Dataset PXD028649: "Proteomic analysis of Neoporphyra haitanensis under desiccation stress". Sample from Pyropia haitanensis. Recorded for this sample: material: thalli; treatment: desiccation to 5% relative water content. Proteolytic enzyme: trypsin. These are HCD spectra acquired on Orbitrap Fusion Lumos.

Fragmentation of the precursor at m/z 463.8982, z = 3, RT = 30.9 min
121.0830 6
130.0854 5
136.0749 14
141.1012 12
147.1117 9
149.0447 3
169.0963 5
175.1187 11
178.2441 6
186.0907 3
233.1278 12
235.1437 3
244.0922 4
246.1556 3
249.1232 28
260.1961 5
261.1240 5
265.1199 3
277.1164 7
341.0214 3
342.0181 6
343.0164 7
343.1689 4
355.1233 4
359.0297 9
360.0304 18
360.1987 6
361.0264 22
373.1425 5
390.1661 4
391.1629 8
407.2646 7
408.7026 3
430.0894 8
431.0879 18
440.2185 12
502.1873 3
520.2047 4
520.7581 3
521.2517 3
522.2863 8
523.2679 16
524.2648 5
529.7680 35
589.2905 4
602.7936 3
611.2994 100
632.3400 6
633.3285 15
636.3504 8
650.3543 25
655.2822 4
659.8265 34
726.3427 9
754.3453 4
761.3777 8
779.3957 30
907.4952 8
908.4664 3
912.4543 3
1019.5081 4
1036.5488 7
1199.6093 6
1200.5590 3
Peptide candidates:
- APYEATVLYNAR + a sodium ion in place of a proton (+21.982 Da) (site open)	good
Observed mass: 1388.673 Da
Matched peaks: 611.2994 is y10(2+) | 529.7680 is y9(2+) | 659.8265 is y11(2+) | 523.2679 is y4 | 136.0749 is imm. Y | 141.1012 is a2 | 233.1278 is int(PY-28) | 440.2185 is y11(3+) | 175.1187 is y1 | 726.3427 is a7 | 636.3504 is y5 | 907.4952 is y8 | 360.1987 is y3 | 169.0963 is b2 | 261.1240 is int(PY) | 655.2822 is b6 | 754.3453 is b7 | 343.1689 is y3-17 | 602.7936 is y10-17(2+) | 521.2517 is y9-17(2+) | 520.7581 is y9-18(2+) | 246.1556 is y2